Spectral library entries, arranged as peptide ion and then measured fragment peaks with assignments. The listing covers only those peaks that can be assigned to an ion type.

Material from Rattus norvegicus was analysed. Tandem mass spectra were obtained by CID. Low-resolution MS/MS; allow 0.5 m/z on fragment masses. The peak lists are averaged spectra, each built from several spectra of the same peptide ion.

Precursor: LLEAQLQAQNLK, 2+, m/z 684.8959
BEGIN PEAKS
227.1;0.241 b(2)+
260.3;0.172 y(2)+
356.2;0.230 b(3)+
374.3;0.370 y(3)+
427.2;0.165 b(4)+
502.3;0.381 y(4)+
537.3;0.249 b(5)-H2O+
555.3;0.350 b(5)+
571.9;0.367 y(10)++
573.5;1.000 y(5)+
676.1;0.489 parent-H2O++
701.5;0.671 y(6)+
796.5;0.466 b(7)+
814.6;0.928 y(7)+
815.4;0.146 y(7)+ isotope
850.6;0.096 b(8)-NH3+
867.4;0.287 b(8)+
925.6;0.101 y(8)-NH3+
942.6;0.478 y(8)+
978.5;0.140 b(9)-NH3+
995.5;0.466 b(9)+
996.5;0.139 b(9)+ isotope
1013.7;0.487 y(9)+
1142.6;0.311 y(10)+
1222.6;0.439 b(11)+
END PEAKS
Estimated confidence: almost certain

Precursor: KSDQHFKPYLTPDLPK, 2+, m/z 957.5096
BEGIN PEAKS
357.3;0.213 y(3)+
569.4;0.276 y(5)+
596.3;0.138 b(5)+
670.5;0.158 y(6)+
743.4;0.374 b(6)+
744.4;0.170 b(6)+ isotope
792.7;0.245 y(13)++
836.2;1.000 b(14)++
850.2;0.239 y(14)++
871.4;0.499 b(7)+
872.6;0.322 b(7)+ isotope
884.8;0.343 b(15)++ or y(15)-H2O++
893.7;0.681 y(15)++
946.3;0.187 y(8)+
948.4;0.676 parent-H2O++
1043.6;0.627 y(9)+
1044.6;0.341 y(9)+ isotope
1171.6;0.254 y(10)+
1172.6;0.185 y(10)+ isotope
1244.6;0.190 b(10)+
1245.6;0.156 b(10)+ isotope
1318.6;0.165 y(11)+
1319.6;0.127 y(11)+ isotope
1327.6;0.125 b(11)-H2O+
1345.6;0.362 b(11)+
1557.7;0.519 b(13)+
1558.7;0.422 b(13)+ isotope
1670.8;0.221 b(14)+
1671.7;0.208 b(14)+ isotope
END PEAKS
Estimated confidence: almost certain

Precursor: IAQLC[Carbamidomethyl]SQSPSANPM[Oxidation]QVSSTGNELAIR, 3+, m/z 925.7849
BEGIN PEAKS
359.3;0.189 y(3)+
760.1;0.987 y(14)++
772.5;0.415 y(7)+
773.5;0.153 y(7)+ isotope
801.4;0.315 b(7)+
802.3;0.153 b(7)+ isotope
815.2;0.155 b(15)++
817.1;0.972 y(15)++
852.6;0.151 y(16)++
865.2;1.000 b(16)++
870.3;0.242 b(8)-H2O+
873.4;0.318 y(8)+
888.3;0.398 b(8)+
889.2;0.150 b(8)+ isotope
895.8;0.156 y(17)++
908.6;0.897 b(17)++
944.7;0.239 y(18)++
960.4;0.185 y(9)+
988.2;0.579 y(19)++
1047.5;0.925 y(10)+
1048.5;0.467 y(10)+ isotope
1095.8;0.153 y(21)++
1143.4;0.493 b(11)+
1144.5;0.346 b(11)+ isotope
1146.5;0.223 y(11)+
1152.7;0.168 b(22)++
1209.3;0.427 b(23)++
1257.5;0.387 b(12)+
1258.3;0.281 b(12)+ isotope
1274.6;0.152 y(12)+
1300.9;0.276 b(25)++
END PEAKS
Estimated confidence: almost certain

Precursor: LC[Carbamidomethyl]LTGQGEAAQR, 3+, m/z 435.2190
BEGIN PEAKS
175.2;0.120 y(1)+
223.2;0.159 y(4)++
303.2;0.334 y(2)+
316.2;0.396 y(6)++
337.2;0.332 b(6)++
365.7;0.282 b(7)++
374.3;1.000 y(3)+
375.3;0.157 y(3)+ isotope
387.1;0.428 b(3)+
408.7;0.291 y(8)++
421.3;0.670 b(8)-H2O++
445.2;0.985 y(4)+
446.4;0.175 y(4)+ isotope
459.4;0.179 y(9)++
465.8;0.818 b(9)++
488.2;0.384 b(4)+
501.3;0.278 b(10)++
545.3;0.161 b(5)+
565.3;0.156 b(11)++
574.3;0.199 y(5)+
631.3;0.534 y(6)+
632.3;0.099 y(6)+ isotope
673.2;0.547 b(6)+
674.2;0.133 b(6)+ isotope
730.3;0.094 b(7)+
859.3;0.220 b(8)+
END PEAKS
Estimated confidence: almost certain